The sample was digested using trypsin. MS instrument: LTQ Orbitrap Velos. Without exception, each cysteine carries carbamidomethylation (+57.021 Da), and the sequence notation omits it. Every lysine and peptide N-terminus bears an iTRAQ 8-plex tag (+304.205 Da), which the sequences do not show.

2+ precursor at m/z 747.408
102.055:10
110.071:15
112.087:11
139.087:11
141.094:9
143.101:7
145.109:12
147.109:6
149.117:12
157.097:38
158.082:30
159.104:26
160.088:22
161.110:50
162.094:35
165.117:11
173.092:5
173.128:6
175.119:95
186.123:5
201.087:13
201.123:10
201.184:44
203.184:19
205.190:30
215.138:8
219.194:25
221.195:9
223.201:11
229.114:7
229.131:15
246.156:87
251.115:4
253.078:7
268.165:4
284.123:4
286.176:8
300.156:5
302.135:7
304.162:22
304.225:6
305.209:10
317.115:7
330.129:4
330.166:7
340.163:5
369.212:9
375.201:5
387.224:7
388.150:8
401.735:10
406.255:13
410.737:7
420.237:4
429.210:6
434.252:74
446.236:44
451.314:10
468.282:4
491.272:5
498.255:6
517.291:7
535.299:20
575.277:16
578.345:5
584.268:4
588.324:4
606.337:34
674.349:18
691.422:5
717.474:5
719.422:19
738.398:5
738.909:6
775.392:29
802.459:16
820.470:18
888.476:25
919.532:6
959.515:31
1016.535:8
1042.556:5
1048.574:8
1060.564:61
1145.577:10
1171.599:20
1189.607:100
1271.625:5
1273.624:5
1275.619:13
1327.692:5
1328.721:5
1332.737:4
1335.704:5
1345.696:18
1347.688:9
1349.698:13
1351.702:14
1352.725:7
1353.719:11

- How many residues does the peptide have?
  Residues: 11.

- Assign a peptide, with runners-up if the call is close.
  ETALTVQ[Deamidated]AEAR (confidence 99%)

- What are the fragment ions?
  y1 at 175.119; y2 at 246.156; y3 at 375.201; y4 at 446.236; y5 at 575.277; y6 at 674.349; y7 at 775.392; y8 at 888.476; y9 at 959.515; y10 at 1060.564; b1 at 434.252; b2 at 535.299; b3 at 606.337; b4 at 719.422; b5 at 820.470; b6 at 919.532; b7 at 1048.574; y2-NH3 at 229.131; y4-NH3 at 429.210; y10-H2O at 1042.556; b2-H2O at 517.291; b3-H2O at 588.324; b5-H2O at 802.459; a1 at 406.255; a3 at 578.345; prec-H2O²⁺ at 738.398; internal TA at 173.092; internal TV-CO at 173.128; internal Q[Deamidated]A at 201.087; internal TV at 201.123; internal LT at 215.138; internal TAL-H2O at 268.165; internal TAL at 286.176; internal VQ[Deamidated]A at 300.156; internal Q[Deamidated]AE at 330.129; internal TVQ[Deamidated] at 330.166; internal TALT at 387.224; Imm-E at 102.055; Imm-R-NH3 at 112.087